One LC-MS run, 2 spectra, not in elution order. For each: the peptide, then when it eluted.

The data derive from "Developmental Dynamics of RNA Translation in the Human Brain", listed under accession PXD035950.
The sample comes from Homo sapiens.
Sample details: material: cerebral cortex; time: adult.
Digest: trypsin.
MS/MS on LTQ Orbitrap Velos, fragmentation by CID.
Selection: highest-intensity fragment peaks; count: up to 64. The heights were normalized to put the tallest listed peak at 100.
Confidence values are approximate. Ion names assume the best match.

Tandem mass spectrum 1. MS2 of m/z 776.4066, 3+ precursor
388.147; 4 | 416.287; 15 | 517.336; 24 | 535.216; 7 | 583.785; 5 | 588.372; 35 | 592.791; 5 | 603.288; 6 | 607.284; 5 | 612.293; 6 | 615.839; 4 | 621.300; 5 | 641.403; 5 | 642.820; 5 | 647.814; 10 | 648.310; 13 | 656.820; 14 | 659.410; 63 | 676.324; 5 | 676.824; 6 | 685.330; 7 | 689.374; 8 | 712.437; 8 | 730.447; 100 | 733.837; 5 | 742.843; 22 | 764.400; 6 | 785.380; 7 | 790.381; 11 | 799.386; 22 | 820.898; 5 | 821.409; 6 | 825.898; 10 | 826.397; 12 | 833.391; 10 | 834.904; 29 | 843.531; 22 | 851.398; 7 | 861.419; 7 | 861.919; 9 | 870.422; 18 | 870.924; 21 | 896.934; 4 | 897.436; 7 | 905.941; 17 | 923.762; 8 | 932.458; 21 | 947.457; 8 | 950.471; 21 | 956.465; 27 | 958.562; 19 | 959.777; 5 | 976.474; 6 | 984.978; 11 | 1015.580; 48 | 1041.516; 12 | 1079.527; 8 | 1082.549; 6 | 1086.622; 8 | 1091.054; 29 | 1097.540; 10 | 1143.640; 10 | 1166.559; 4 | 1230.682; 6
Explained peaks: y4+ 416.29; y5+ 517.34; y6+ 588.37; y7+ 659.41; y8+ 730.45; y9+ 843.53; y10+ 958.56; y11+ 1015.58; y12+ 1086.62; y13+ 1143.64; y14+ 1230.68; y14++ 615.84; y15++ 689.37; b9+ 851.40; b10+ 950.47; b11+ 1097.54; b12++ 592.79; b13++ 621.30; b14++ 656.82; b15++ 685.33; b16++ 742.84; b17++ 799.39; b18++ 834.90; b19++ 870.42; b20++ 905.94; b21++ 956.47; b22++ 984.98; b23++ 1041.52; b24++ 1091.05; y7-H2O+ 641.40; y8-H2O+ 712.44; b6-H2O+ 648.31; b9-H2O+ 833.39; b10-H2O+ 932.46; b11-H2O+ 1079.53; b12-H2O+ 1166.56; b12-H2O++ 583.79; b13-H2O++ 612.29; b14-H2O++ 647.81; b15-H2O++ 676.32; b16-H2O++ 733.84; b17-H2O++ 790.38; b18-H2O++ 825.90; b18-NH3++ 826.40; b19-H2O++ 861.42; b20-H2O++ 896.93; b20-NH3++ 897.44; b21-H2O++ 947.46; b15-H2O++ isotope 676.82; b19-H2O++ isotope 861.92; b19++ isotope 870.92
Proposed sequence: EQASHLGGAVFSGAGN[Deamidated]IAAATGLVK (confidence 99%)
Elution time: 59.0 minutes

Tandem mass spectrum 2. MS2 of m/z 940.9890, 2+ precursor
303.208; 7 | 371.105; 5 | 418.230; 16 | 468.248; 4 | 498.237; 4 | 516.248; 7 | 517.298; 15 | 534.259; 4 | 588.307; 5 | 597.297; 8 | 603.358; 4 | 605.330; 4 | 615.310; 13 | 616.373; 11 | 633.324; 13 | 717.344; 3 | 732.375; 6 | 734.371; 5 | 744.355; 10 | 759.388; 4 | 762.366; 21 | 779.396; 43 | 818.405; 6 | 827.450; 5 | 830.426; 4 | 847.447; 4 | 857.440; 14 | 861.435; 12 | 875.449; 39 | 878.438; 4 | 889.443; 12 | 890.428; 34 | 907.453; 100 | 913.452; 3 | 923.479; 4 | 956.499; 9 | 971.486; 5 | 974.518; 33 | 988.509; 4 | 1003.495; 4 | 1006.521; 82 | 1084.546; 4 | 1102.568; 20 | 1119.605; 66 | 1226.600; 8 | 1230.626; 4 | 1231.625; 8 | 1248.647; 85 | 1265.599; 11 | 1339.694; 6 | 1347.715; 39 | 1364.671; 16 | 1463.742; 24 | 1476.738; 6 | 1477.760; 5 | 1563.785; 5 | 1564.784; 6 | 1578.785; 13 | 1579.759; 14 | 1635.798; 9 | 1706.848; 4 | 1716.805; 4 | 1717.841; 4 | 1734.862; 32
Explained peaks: y4+ 418.23; y5+ 517.30; y6+ 616.37; y7+ 779.40; y8+ 907.45; y9+ 1006.52; y10+ 1119.61; y11+ 1248.65; y12+ 1347.72; y14+ 1563.79; b5+ 534.26; b6+ 633.32; b7+ 762.37; b8+ 875.45; b9+ 974.52; b10+ 1102.57; b11+ 1265.60; b12+ 1364.67; b13+ 1463.74; b14+ 1578.79; b15+ 1635.80; b16+ 1734.86; y8-H2O+ 889.44; y8-NH3+ 890.43; y9-H2O+ 988.51; y11-H2O+ 1230.63; y11-NH3+ 1231.63; b5-H2O+ 516.25; b6-H2O+ 615.31; b7-H2O+ 744.36; b8-H2O+ 857.44; b9-H2O+ 956.50; b16-NH3+ 1717.84; a6+ 605.33; a7+ 734.37; y14+ isotope 1564.78
Proposed sequence: LGFSEVELVQM[Dioxidation]VVDGVK (confidence 90%)
Elution time: 73.9 minutes